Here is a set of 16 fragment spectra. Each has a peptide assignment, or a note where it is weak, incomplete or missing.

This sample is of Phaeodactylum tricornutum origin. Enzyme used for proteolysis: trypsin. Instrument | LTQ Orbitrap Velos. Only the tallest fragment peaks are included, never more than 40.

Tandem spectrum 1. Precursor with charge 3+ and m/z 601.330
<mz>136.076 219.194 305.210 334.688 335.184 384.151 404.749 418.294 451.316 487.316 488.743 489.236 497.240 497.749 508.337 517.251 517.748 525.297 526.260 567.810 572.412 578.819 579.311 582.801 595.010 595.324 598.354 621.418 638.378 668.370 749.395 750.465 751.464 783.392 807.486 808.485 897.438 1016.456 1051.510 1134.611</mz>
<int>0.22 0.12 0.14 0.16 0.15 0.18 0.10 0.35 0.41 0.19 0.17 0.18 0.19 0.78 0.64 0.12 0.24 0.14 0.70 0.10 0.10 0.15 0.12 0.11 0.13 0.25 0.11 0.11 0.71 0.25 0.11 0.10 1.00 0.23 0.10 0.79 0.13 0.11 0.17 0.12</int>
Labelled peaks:
ion	m/z
y1	451.316
y2	508.337
y3	668.370
y3(2+)	334.688
y4	783.392
y5	897.438
y6(2+)	497.749
y7	1051.510
y7(2+)	526.260
y8(2+)	582.801
b2	525.297
b3	638.378
b4	751.464
b5	808.485
b8	1134.611
y6-H2O(2+)	488.743
y6-NH3(2+)	489.236
y7-H2O(2+)	517.251
y7-NH3(2+)	517.748
precursor-H2O(3+)	595.324
internal GPND	384.151
Imm-Y	136.076
tag ion	305.210
Top candidate: (+304.21)-YGLLGPNDC(+57.02)GK(+304.21)
Confidence in the match: 0.99
Alternative assignments: none

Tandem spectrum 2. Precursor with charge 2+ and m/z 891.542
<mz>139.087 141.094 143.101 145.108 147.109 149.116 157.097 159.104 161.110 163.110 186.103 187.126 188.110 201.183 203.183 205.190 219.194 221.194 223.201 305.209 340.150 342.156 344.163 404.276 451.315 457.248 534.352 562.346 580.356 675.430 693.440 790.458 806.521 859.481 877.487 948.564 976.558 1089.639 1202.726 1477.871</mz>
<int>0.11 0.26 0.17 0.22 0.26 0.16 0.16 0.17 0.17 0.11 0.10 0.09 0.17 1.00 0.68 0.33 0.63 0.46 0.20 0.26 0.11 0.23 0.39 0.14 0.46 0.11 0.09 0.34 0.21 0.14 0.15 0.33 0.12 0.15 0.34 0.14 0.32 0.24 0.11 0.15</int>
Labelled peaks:
ion	m/z
y1	451.315
y2	580.356
y3	693.440
y4	806.521
b2	562.346
b3	675.430
b4	790.458
b5	877.487
b6	976.558
b7	1089.639
b8	1202.726
b5-H2O	859.481
a2	534.352
a6	948.564
tag ion	305.209
Top candidate: (+42.01)-SK(+304.21)LDSVLLEK(+304.21)
Confidence in the match: 0.99
Alternative assignments: none

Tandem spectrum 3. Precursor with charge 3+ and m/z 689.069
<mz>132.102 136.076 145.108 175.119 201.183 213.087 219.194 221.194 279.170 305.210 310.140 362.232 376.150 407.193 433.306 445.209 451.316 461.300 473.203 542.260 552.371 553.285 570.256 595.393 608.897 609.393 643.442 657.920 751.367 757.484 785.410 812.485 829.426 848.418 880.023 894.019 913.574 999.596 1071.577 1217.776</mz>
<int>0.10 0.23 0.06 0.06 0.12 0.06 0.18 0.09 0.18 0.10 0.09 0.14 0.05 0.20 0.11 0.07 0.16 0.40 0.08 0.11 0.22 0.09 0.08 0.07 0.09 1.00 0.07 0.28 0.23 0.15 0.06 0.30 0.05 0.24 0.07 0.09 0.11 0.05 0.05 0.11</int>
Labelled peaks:
ion	m/z
y1	132.102
y2	279.170
y6	751.367
y7	848.418
b1	362.232
b2	461.300
b5(2+)	552.371
b6	1217.776
b6(2+)	609.393
b7(2+)	657.920
b10(2+)	812.485
b11(2+)	894.019
a2	433.306
internal PD	213.087
internal PPD	310.140
internal PDY	376.150
internal PPPD	407.193
internal PPDY	473.203
internal PPPDY	570.256
internal PIK(+304.21)	643.442
internal PIK(+304.21)N	757.484
Imm-Y	136.076
tag ion	305.210
Top candidate: (+304.21)-GVPIK(+304.21)NPPPDYFL
Confidence in the match: 0.99
Alternative assignments: none

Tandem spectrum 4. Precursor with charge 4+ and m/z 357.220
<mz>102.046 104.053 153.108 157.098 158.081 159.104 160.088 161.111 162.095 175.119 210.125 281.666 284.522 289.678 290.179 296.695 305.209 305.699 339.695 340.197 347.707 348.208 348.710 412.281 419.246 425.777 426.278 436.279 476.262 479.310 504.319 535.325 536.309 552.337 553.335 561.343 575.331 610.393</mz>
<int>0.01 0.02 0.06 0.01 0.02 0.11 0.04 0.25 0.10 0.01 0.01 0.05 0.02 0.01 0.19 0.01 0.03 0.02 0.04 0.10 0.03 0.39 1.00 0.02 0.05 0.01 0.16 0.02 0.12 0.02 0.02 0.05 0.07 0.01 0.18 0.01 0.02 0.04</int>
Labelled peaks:
ion	m/z
y1	175.119
y3	419.246
y3(2+)	210.125
y4	476.262
y5	575.331
b2(2+)	426.278
b4(2+)	504.319
Top candidate: (+304.21)-NK(+304.21)VGPFR
Confidence in the match: 0.90
Alternative assignments: none

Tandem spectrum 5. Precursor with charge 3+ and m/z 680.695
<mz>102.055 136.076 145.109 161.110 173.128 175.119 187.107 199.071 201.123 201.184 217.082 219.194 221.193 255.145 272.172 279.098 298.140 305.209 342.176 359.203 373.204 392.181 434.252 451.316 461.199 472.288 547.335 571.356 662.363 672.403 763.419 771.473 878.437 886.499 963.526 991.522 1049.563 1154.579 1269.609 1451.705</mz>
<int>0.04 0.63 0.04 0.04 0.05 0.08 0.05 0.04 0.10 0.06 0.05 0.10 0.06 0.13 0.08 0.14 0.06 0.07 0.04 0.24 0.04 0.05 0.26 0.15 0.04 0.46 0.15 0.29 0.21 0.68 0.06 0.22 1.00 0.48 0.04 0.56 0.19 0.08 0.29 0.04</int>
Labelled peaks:
ion	m/z
y1	175.119
y2	272.172
y3	359.203
y4	472.288
y5	571.356
y6	672.403
y7	771.473
y8	886.499
y9	1049.563
b1	434.252
b2	547.335
b3	662.363
b4	763.419
b5	878.437
b6	991.522
b7	1154.579
b8	1269.609
y2-NH3	255.145
y3-NH3	342.176
b10-H2O	1451.705
a6	963.526
internal VT-CO	173.128
internal DT-H2O	199.071
internal VT	201.123
internal DT	217.082
internal YD	279.098
internal DLY	392.181
Imm-E	102.055
Imm-Y	136.076
Top candidate: (+304.21)-EIDTDLYDVTVISPR
Confidence in the match: 0.99
Alternative assignments: none

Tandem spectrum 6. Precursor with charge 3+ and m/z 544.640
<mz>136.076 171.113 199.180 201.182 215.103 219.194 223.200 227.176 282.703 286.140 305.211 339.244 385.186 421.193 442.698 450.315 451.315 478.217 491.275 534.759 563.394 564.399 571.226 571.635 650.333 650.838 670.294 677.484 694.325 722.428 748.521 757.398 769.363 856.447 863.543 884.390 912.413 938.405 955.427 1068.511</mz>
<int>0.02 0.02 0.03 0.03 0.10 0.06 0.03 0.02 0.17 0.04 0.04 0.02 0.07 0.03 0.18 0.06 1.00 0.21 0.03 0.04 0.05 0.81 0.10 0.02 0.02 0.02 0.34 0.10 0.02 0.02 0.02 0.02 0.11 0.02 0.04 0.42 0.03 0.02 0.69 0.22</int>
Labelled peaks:
ion	m/z
y1	451.315
y2	564.399
y2(2+)	282.703
y3	677.484
y3(2+)	339.244
b5	955.427
b6	1068.511
b3-NH3	694.325
b5-NH3	938.405
internal LI-CO	199.180
internal LI	227.176
Imm-Y	136.076
tag ion	305.211
Top candidate: (+304.21)-YENEDLIK(+304.21)
Confidence in the match: 0.80
Alternative assignments: none

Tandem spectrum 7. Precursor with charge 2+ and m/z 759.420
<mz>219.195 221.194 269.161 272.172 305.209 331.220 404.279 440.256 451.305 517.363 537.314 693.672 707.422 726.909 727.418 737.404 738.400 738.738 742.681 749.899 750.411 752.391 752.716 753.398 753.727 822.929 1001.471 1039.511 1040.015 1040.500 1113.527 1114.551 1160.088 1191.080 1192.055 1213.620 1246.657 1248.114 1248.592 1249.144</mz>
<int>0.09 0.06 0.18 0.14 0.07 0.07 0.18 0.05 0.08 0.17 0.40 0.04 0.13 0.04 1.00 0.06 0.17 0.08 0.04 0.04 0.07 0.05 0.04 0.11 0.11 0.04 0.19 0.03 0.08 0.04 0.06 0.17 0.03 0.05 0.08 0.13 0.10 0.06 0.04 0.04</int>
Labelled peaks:
ion	m/z
y2	272.172
y8	1001.471
y9	1114.551
b1	404.279
b2	517.363
b8	1246.657
precursor-CH4SO(2+)	727.418
precursor-H2O(2+)	750.411
tag ion	305.209
Top candidate: (+304.21)-VLPM(+15.99)LENEPR
Confidence in the match: 0.90
Alternative assignments: none

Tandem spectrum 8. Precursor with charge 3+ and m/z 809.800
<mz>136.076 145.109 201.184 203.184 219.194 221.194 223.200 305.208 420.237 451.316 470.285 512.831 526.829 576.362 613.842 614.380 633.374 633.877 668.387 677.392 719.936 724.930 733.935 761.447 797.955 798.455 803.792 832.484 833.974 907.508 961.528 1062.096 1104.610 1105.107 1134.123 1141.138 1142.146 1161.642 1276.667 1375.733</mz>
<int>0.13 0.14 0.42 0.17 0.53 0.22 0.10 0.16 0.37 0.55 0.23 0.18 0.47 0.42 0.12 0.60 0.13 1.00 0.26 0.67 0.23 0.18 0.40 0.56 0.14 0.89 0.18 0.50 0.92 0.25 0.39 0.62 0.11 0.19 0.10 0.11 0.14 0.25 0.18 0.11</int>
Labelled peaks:
ion	m/z
y1	451.316
y2	614.380
y3	761.447
y4	832.484
y5	961.528
y7	1161.642
y8	1276.667
y9	1375.733
b1	420.237
b3(2+)	470.285
b4(2+)	526.829
b5(2+)	576.362
b6(2+)	633.877
b7(2+)	677.392
b8(2+)	733.935
b9(2+)	798.455
b10(2+)	833.974
b11(2+)	907.508
b7-H2O(2+)	668.387
b8-H2O(2+)	724.930
precursor-H2O(3+)	803.792
Imm-Y	136.076
Top candidate: (+304.21)-DK(+304.21)SLVDSLEAFYK(+304.21)
Confidence in the match: 0.99
Alternative assignments: none

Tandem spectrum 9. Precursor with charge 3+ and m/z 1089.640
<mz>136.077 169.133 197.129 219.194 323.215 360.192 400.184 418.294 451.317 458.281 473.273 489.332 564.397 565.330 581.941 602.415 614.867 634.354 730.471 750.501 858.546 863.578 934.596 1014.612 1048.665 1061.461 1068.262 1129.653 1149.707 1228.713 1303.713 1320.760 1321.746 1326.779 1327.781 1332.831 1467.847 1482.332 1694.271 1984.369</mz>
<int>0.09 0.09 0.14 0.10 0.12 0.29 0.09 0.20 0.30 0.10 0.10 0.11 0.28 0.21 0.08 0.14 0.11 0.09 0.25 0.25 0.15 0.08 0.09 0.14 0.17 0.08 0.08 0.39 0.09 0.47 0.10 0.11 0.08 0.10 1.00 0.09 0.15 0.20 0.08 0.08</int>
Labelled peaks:
ion	m/z
y1	451.317
y2	564.397
y4	750.501
y5	863.578
y7	1048.665
y8	1149.707
y10	1320.760
y11	1467.847
b1	418.294
b2	489.332
b3	602.415
b4	730.471
b5	858.546
b7	1014.612
b8	1129.653
b9	1228.713
b10	1327.781
internal VP-CO	169.133
internal VP	197.129
internal PVY	360.192
internal PVYL	473.273
Imm-Y	136.077
Top candidate: (+304.21)-LALQQGVDVVPVYLFGNTNALSVLK(+304.21)
Confidence in the match: 0.99
Alternative assignments: none

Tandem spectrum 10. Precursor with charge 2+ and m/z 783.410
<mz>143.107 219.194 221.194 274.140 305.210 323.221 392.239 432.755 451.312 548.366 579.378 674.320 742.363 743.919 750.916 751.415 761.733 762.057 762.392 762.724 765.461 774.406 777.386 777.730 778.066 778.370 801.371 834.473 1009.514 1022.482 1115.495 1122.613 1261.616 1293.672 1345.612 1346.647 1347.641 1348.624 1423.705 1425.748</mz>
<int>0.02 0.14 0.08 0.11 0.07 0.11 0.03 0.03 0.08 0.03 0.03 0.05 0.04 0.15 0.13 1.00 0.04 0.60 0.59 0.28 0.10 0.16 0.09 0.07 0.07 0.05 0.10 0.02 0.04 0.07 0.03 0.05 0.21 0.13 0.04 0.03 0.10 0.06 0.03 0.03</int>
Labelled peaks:
ion	m/z
y1	451.312
y2	579.378
y3	765.461
b1	392.239
b4	801.371
b6	1115.495
y5-H2O	1009.514
precursor-H2O(2+)	774.406
tag ion	305.210
Top candidate: (+304.21)-SFM(+15.99)DWQK(+304.21)
Confidence in the match: 0.90
Alternative assignments: none

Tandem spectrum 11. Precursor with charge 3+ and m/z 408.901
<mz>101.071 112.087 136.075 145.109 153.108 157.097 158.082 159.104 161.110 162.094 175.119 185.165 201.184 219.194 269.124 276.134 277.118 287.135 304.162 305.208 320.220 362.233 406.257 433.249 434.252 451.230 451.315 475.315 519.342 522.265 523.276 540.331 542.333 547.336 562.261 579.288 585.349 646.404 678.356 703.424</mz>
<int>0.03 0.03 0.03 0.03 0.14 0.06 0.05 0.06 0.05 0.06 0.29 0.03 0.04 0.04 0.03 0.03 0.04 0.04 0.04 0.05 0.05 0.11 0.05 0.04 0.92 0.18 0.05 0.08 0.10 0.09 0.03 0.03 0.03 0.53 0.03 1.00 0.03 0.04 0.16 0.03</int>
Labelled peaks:
ion	m/z
y1	175.119
y2	304.162
y3	451.230
y4	522.265
y5	579.288
y6	678.356
b1	434.252
b2	547.336
b3	646.404
b4	703.424
y2-NH3	287.135
y5-NH3	562.261
a1	406.257
a2	519.342
internal VG	157.097
internal GAF	276.134
internal FE	277.118
Imm-R-NH3	112.087
Top candidate: (+304.21)-ELVGAFER
Confidence in the match: 0.99
Alternative assignments: none

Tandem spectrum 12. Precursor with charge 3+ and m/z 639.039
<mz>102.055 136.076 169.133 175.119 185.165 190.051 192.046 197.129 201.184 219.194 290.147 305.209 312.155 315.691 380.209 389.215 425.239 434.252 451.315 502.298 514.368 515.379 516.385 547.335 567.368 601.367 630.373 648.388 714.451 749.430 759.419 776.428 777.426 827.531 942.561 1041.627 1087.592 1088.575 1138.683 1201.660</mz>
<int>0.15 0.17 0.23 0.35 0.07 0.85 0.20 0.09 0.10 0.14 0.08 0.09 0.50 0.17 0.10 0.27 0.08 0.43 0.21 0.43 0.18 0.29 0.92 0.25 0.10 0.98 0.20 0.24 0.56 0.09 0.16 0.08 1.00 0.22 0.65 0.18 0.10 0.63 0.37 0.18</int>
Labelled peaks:
ion	m/z
y1	175.119
y2	290.147
y3	389.215
y4	502.298
y5	601.367
y6	714.451
y7	827.531
y8	942.561
y9	1041.627
y10	1138.683
b1	434.252
b2	547.335
b3	648.388
b4	777.426
b7	1088.575
b8	1201.660
b3-H2O	630.373
b4-H2O	759.419
a4	749.430
internal PV-CO	169.133
internal PV	197.129
internal PVD	312.155
internal PVDL	425.239
Imm-E	102.055
Top candidate: (+304.21)-EITEPVDLIVLVDR
Confidence in the match: 0.99
Alternative assignments: none

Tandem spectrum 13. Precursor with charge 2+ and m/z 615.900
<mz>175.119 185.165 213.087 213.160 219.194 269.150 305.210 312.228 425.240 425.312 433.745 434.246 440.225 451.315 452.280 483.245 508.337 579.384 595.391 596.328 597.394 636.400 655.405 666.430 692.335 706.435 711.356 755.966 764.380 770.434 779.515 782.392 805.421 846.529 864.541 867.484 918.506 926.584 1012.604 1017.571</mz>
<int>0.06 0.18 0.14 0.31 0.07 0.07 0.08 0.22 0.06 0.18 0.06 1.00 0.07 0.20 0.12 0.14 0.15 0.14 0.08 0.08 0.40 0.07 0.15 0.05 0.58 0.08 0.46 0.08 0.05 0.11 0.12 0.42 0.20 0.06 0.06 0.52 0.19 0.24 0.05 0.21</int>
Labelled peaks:
ion	m/z
y1	175.119
y5	595.391
y6	666.430
y7	779.515
b1	452.280
b3	636.400
b5	846.529
tag ion	305.210
Top candidate: (+304.21)-FLAPIPLR
Confidence in the match: 0.90
Alternative assignments: none

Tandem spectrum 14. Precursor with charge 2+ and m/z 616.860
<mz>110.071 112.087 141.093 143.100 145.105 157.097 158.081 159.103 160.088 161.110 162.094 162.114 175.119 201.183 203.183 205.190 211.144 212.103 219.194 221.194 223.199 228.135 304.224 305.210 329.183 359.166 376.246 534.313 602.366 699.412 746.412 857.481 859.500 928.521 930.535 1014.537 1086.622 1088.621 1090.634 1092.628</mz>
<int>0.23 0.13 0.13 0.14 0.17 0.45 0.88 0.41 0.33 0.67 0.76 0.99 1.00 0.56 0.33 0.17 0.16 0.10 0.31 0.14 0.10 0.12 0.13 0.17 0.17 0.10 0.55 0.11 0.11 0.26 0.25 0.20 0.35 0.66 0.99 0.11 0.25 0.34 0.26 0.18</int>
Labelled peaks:
ion	m/z
y1	175.119
y5	602.366
y6	699.412
y8	857.481
b1	376.246
b3	534.313
y3-NH3	359.166
Imm-R-NH3	112.087
tag ion	305.210
Top candidate: (+304.21)-AGTPLINSR
Confidence in the match: 0.90
Alternative assignments: none

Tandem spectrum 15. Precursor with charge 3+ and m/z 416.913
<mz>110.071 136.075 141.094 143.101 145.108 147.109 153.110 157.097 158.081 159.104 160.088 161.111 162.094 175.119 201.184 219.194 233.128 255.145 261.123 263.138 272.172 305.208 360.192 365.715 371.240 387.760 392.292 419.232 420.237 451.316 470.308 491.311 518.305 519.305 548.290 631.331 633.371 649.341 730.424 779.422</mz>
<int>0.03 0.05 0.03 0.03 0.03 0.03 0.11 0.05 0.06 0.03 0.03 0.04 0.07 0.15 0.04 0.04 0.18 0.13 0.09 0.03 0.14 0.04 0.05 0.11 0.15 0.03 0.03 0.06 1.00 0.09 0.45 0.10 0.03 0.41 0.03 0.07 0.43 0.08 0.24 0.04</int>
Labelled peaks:
ion	m/z
y1	175.119
y2	272.172
y3	371.240
y4	470.308
y5	633.371
y6	730.424
y6(2+)	365.715
b1	420.237
b2	519.305
b4	779.422
y2-NH3	255.145
a2	491.311
internal PY-CO	233.128
internal PY	261.123
internal YV	263.138
internal VPY	360.192
Imm-Y	136.075
Top candidate: (+304.21)-DVPYVVPR
Confidence in the match: 0.99
Alternative assignments: none

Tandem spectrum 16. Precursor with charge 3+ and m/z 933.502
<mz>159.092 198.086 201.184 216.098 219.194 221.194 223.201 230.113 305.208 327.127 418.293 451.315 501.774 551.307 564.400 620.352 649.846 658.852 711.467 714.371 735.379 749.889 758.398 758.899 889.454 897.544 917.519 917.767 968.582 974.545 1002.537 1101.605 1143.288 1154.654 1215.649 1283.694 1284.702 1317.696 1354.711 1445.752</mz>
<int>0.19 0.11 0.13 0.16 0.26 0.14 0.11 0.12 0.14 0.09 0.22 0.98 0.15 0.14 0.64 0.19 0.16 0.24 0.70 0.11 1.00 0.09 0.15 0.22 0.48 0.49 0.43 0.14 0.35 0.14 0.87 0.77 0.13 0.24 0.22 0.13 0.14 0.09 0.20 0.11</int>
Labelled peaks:
ion	m/z
y1	451.315
y2	564.400
y3	711.467
y4	897.544
y5	968.582
y7	1154.654
y8	1283.694
y9	1354.711
b1	418.293
b3	620.352
b4	735.379
b6	889.454
b7	1002.537
b8	1101.605
b9	1215.649
a7	974.545
internal NT-H2O	198.086
internal NT	216.098
internal TQ	230.113
Imm-W	159.092
y8+i	1284.702
Top candidate: (+304.21)-LSDDPGLVNTQAEGEAWFIK(+304.21)
Confidence in the match: 0.99
Alternative assignments: none